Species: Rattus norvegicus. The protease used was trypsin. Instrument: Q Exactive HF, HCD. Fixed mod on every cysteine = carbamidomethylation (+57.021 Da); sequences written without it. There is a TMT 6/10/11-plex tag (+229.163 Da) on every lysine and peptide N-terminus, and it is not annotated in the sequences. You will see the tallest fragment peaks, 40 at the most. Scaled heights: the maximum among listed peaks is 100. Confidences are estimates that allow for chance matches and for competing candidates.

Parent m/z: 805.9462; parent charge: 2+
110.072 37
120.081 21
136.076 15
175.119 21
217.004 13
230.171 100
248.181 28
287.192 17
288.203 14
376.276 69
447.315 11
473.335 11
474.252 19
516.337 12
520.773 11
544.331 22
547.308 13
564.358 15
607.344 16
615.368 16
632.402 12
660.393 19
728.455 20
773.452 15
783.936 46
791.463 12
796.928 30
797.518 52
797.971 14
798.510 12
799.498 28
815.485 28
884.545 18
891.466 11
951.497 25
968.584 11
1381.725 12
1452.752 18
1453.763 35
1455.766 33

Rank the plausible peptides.
#1 GPYICALCAK | high

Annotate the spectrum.
136.076  immonium Y
230.171  intact tag
287.192  b1
376.276  y1
447.315  y2
547.308  b3
607.344  y3
660.393  b4
791.463  y5
891.466  b6
951.497  y6

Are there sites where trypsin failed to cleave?
Count: 0.